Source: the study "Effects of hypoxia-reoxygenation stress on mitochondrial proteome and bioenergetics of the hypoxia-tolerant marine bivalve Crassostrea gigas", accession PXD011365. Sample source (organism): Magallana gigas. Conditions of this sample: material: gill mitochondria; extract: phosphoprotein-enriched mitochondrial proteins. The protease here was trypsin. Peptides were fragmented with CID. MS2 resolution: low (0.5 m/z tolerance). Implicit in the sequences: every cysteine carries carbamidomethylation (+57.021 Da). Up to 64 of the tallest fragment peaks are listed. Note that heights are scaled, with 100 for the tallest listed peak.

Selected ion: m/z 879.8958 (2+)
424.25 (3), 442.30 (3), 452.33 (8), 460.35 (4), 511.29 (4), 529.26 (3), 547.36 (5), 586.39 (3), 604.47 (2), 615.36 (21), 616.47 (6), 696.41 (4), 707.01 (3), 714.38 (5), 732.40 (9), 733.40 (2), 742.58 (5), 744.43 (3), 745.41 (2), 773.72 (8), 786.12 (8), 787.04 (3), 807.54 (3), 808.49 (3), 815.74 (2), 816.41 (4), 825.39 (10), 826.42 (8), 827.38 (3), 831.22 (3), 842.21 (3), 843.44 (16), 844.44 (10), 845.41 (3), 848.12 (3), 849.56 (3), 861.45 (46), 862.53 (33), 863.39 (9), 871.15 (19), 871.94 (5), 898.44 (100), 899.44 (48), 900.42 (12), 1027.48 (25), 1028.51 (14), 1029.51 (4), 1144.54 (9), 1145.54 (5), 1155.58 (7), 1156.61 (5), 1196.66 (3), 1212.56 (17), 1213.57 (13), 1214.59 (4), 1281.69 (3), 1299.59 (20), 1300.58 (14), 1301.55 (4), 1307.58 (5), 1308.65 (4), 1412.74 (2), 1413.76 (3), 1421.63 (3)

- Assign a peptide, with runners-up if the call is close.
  {"STSALSGQEPGEYNYR": 0.99}

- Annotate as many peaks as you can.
  442.30  b5-H2O
452.33  y3
460.35  b5
529.26  b6-H2O
547.36  b6
586.39  b7-H2O
604.47  b7
615.36  y4
616.47  y4 iso1
707.01  y12^2
714.38  b8-H2O
732.40  b8
733.40  b8 iso1
744.43  y5
843.44  b9-H2O
861.45  b9
871.15  prec-H2O^2
898.44  y7
899.44  y7 iso1
1027.48  y8
1028.51  y8 iso1
1144.54  b12
1145.54  b12 iso1
1155.58  y9
1156.61  y9 iso1
1212.56  y10
1213.57  y10 iso1
1299.59  y11
1300.58  y11 iso1
1307.58  b13
1308.65  b13 iso1
1412.74  y12
1421.63  b14

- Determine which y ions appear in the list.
  y3, y4, y5, y7, y8, y9, y10, y11 and y12.

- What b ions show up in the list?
  b5, b6, b7, b8, b9, b12, b13 and b14.

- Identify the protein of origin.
  Neuroglian (A0A8W8M0R5), residues 1283 to 1298 (not unique: other genes encoding it, 1).

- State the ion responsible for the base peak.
  m/z 898.44 is identified as y7, representing the last 7 residues (PGEYNYR), charge 1+.